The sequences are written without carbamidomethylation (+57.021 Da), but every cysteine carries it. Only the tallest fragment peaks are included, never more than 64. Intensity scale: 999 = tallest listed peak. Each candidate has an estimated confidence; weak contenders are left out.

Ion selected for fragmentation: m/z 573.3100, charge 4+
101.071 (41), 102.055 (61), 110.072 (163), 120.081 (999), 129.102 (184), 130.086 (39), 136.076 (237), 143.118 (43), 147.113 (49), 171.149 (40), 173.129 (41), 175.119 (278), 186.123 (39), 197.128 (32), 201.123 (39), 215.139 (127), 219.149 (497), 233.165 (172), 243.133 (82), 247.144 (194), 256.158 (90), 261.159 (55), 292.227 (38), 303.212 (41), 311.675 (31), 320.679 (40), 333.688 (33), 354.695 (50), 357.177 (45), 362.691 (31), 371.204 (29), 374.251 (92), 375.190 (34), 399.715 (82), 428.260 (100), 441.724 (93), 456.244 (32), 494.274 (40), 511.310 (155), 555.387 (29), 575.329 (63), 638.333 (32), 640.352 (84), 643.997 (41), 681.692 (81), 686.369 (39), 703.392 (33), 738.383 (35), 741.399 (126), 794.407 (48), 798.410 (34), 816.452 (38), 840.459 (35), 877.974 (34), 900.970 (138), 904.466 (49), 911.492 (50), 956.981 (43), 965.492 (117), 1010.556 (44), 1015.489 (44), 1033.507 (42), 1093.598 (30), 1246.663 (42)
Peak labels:
mz,ion
175.119,y(1)
303.212,y(2)
374.251,y(3)
511.310,y(4)
256.158,y(4)++
640.352,y(5)
320.679,y(5)++
741.399,y(6)
371.204,y(6)++
247.144,b(2)
311.675,y(5)-H2O++
362.691,y(6)-NH3++
956.981,y(16)-H2O++
219.149,a(2)
173.129,internal VT-CO
201.123,internal VT
215.139,internal LE-CO
233.165,internal FL-CO
243.133,internal LE
261.159,internal FL
357.177,internal LEN
456.244,internal LENV
102.055,imm. E
110.072,imm. H
120.081,imm. F
136.076,imm. Y
Match: VFLENVIWYAVTNTEHAKR [90%]
Mods: none
Calculated monoisotopic mass: 2289.1906 Da
Explained intensity: 65%
Bonds covered: 7 of 18
Protein match: Histone H4-like protein type G (H4C7, Q99525)
Position in protein: 61-79
Taxon: Homo sapiens
Observed mass: 2289.211 Da

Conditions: Biological source: Homo sapiens. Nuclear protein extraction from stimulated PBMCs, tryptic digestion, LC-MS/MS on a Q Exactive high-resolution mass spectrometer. Sample details: material: peripheral blood mononuclear cells; treatment: inflammatory stimulation; extract: nuclear proteins; method: Q Exactive LC-MS/MS. Protease used: trypsin. For these spectra the fragmentation method was HCD.